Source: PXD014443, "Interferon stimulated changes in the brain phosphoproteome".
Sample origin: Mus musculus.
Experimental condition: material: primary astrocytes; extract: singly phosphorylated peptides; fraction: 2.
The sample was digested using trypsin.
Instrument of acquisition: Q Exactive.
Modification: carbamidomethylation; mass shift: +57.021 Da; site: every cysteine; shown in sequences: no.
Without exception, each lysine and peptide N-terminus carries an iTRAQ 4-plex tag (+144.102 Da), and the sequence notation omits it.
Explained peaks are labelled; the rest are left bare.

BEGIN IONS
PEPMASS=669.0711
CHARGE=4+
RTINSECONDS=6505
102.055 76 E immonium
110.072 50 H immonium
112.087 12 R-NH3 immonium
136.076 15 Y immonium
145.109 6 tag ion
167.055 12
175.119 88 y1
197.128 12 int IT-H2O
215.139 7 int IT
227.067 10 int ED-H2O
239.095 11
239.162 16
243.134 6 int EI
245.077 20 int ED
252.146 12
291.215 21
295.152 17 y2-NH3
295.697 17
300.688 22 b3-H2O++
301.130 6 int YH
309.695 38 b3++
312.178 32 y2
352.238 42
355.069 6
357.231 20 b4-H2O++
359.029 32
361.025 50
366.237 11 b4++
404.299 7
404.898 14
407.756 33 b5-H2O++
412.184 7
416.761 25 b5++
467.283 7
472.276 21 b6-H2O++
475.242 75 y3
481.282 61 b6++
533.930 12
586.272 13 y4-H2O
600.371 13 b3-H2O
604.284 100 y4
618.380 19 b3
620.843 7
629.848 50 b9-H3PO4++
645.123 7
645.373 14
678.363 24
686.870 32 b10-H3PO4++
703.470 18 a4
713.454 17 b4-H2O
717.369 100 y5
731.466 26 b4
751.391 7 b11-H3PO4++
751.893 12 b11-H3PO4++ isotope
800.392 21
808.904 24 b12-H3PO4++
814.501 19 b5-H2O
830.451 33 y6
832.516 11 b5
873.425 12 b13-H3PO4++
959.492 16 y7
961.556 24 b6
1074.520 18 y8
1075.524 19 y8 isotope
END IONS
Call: KNSITEIS[Phospho]DNEDELLEYHR (confidence 0.99)
Modified residues: phosphorylation on S8 | Molecular formula: C105[13C]6H178N29[15N]2O43P | Monoisotopic mass: 2672.2574 Da | Matched intensity: 79% | Source protein: Pleckstrin homology-like domain family B member 1 (Phldb1, Q6PDH0) | Location: 578-596 | Taxon: Mus musculus | Measured neutral mass: 2672.255 Da | Stretches of unproven order: K1-S3, I7-E11